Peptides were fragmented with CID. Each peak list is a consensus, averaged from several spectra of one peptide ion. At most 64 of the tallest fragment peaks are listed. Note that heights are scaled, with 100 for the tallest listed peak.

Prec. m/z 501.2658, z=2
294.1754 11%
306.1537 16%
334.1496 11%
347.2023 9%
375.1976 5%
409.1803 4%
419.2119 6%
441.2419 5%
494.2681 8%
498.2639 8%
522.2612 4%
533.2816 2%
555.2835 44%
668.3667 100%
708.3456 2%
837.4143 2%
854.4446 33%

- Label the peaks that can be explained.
  294.1754 y2
306.1537 a2
334.1496 b2
375.1976 int. LGGF
409.1803 int. GGFF
419.2119 y7-NH3^2+
441.2419 y3
498.2639 y4
555.2835 y5
668.3667 y6
708.3456 b6
854.4446 y7

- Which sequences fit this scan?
  FWLGGFFK
Confidence in the match: 99%
Could also be: none found

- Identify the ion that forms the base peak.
  m/z 668.3667 represents y6, namely the last 6 residues (LGGFFK), charge 1+.

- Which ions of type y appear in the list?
  y2, y3, y4, y5, y6 and y7.

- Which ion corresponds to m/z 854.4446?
  m/z 854.4446, ion y7, the last 7 residues (WLGGFFK), charge 1+.